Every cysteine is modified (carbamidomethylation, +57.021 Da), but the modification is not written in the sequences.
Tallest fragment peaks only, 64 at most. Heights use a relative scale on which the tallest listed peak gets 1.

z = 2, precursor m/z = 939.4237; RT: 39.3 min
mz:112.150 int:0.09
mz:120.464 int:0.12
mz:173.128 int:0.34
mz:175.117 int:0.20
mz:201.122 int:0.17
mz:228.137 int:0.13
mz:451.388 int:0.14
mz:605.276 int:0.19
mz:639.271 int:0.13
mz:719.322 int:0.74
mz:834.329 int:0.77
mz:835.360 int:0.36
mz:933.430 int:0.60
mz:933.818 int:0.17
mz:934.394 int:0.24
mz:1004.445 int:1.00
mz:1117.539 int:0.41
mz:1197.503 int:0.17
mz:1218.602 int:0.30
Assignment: SLNDDDTLAVDNGNCVR
Match probability: 0.90
Alternatives: none
Molecular formula: C73H120N24O32S | Calculated mass: 1876.8221 Da | Error: +5.7 ppm | Intensity explained: 63% | Measured neutral mass: 1876.833 Da | Termini: one end was not made by the enzyme | Stretches of unproven order: S1-L2, N3-D6, V10-D11, G13-V16
Fragment matches:
mz:112.150 int:0.09 (unassigned)
mz:120.464 int:0.12 (unassigned)
mz:173.128 int:0.34 (a2)
mz:175.117 int:0.20 (y1)
mz:201.122 int:0.17 (b2)
mz:228.137 int:0.13 (unassigned)
mz:451.388 int:0.14 (unassigned)
mz:605.276 int:0.19 (y5)
mz:639.271 int:0.13 (unassigned)
mz:719.322 int:0.74 (y6)
mz:834.329 int:0.77 (unassigned)
mz:835.360 int:0.36 (unassigned)
mz:933.430 int:0.60 (y8)
mz:933.818 int:0.17 (unassigned)
mz:934.394 int:0.24 (unassigned)
mz:1004.445 int:1.00 (y9)
mz:1117.539 int:0.41 (y10)
mz:1197.503 int:0.17 (unassigned)
mz:1218.602 int:0.30 (y11)

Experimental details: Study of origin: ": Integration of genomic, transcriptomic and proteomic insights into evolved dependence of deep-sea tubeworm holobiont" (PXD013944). Trophosome proteins extracted, separated by SDS-PAGE, in-gel trypsin digested; LC-MS/MS on LTQ Orbitrap; Mascot search against host and symbiont databases, emPAI quantitation. The sample: organism: Paraescarpia echinospica with endosymbiont; material: trophosome; setting: deep-sea cold seep. The digest was prepared with trypsin. Acquired on LTQ Orbitrap.